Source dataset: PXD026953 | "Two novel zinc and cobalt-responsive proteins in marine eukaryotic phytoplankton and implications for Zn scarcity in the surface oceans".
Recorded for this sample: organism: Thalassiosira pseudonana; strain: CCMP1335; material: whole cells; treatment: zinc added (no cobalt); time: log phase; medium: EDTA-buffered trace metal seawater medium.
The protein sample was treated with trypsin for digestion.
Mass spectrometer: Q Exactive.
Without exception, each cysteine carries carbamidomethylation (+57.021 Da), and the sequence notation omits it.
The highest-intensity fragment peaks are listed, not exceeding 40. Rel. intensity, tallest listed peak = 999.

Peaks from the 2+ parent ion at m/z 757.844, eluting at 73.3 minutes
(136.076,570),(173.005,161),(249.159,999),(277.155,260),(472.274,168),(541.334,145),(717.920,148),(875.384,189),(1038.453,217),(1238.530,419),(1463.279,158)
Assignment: YIAEYCDQPVEK
Estimated confidence: 0.90
Other candidates: -
Modified residues: only the fixed ones
Chemical formula: C67H99N15O23S
Explained intensity: 82%
Bonds covered: 4 of 11
Protein: ATP-dependent Clp protease proteolytic subunit (THAPSDRAFT_1738, B8BRT2)
Protein positions: 206-217
Order taken from the database: Y1-I2, A3-E4, C6-Q8, P9-K12
Interpreted peaks:
* 136.076 = imm(Y)
* 249.159 = a2
* 277.155 = b2
* 472.274 = y4
* 875.384 = y7
* 1038.453 = y8
* 1238.530 = y10